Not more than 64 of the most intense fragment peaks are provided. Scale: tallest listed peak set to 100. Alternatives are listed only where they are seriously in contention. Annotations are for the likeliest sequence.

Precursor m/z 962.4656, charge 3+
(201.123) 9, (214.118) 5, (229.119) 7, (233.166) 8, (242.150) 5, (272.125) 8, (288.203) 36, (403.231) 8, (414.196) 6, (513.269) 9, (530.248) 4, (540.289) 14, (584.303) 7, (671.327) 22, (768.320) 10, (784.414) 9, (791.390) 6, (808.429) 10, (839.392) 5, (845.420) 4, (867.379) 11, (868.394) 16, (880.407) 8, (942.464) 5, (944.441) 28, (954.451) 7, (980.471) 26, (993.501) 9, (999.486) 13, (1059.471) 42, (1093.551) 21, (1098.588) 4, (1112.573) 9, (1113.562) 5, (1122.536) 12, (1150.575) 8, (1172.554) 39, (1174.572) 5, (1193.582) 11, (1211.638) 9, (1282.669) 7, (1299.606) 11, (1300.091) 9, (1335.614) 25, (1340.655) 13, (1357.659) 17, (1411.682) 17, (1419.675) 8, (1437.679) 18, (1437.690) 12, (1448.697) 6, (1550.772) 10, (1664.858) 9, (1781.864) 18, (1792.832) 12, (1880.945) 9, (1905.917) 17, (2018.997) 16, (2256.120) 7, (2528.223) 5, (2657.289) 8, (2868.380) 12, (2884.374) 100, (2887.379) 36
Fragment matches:
288.203: y2
403.231: y3
540.289: y4
671.327: y5
784.414: y6
944.441: y7
1059.471: y8
530.248: y8++
1172.554: y9
1335.614: y10
1448.697: y11
1792.832: y15
1905.917: y16
2018.997: y17
2528.223: y22
2657.289: y23
229.119: b2
768.320: b7
867.379: b8
980.471: b9
1093.551: b10
1150.575: b11
1437.690: b14
1550.772: b15
1299.606: b23++
1419.675: b14-H2O
201.123: a2
839.392: a8
Match: VEESGEHVILGTGELYLDC[Carbamidomethyl]IMHDLR
Reliability: firm, 99%
Runners-up: none close
Modified residues: carbamidomethylation on C19
Monoisotopic mass: 2884.3735 Da
Matched intensity: 49%
Backbone bonds with an ion: 17 of 24
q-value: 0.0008
Protein: 116 kDa U5 small nuclear ribonucleoprotein component (NEMVEDRAFT_v1g189775, A7SGZ8)
Order not shown by the fragments: V1-E2, S4-H7, T12-E14, L24-R25

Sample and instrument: Organism(s): Nematostella vectensis. The protein sample was treated with trypsin for digestion. MS instrument: Q Exactive. Fragment m/z values are singly charged equivalents where a charge could be assigned, and as recorded otherwise.